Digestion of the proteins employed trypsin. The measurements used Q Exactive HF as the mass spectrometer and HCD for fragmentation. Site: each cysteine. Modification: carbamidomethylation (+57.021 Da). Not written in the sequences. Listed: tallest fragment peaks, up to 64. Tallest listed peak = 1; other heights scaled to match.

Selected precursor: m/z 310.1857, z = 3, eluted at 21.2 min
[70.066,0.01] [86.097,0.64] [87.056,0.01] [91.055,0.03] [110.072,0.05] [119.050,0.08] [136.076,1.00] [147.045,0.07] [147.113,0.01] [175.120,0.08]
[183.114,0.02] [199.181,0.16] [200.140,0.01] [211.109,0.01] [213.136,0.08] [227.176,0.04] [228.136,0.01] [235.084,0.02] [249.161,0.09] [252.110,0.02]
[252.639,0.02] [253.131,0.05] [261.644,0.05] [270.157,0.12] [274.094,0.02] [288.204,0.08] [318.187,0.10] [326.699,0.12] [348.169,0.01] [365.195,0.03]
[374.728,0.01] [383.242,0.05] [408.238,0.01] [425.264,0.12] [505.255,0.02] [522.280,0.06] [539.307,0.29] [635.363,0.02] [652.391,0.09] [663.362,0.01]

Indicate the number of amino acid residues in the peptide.
Residues: 7.

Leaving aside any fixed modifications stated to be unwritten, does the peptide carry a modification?
No.

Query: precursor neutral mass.
Result 927.535 Da; calc: (m/z − 1.00728) × 3.

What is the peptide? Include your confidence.
YLLNHIR
How sure: 99%

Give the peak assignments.
Imm-L/I = 86.10; Imm-N = 87.06; Imm-H = 110.07; Imm-Y = 136.08; y1 = 175.12; internal-LL-CO = 199.18; internal-LN-CO = 200.14; y3²⁺ = 213.14; internal-LL = 227.18; internal-LN = 228.14; a2 = 249.16; internal-NH = 252.11; y4-NH3²⁺ = 261.64; y4²⁺ = 270.16; y2 = 288.20; y5-NH3²⁺ = 318.19; y5²⁺ = 326.70; internal-LNH = 365.20; y6-NH3²⁺ = 374.73; y6²⁺ = 383.24; y3-NH3 = 408.24; y3 = 425.26; y4-NH3 = 522.28; y4 = 539.31; y5-NH3 = 635.36; y5 = 652.39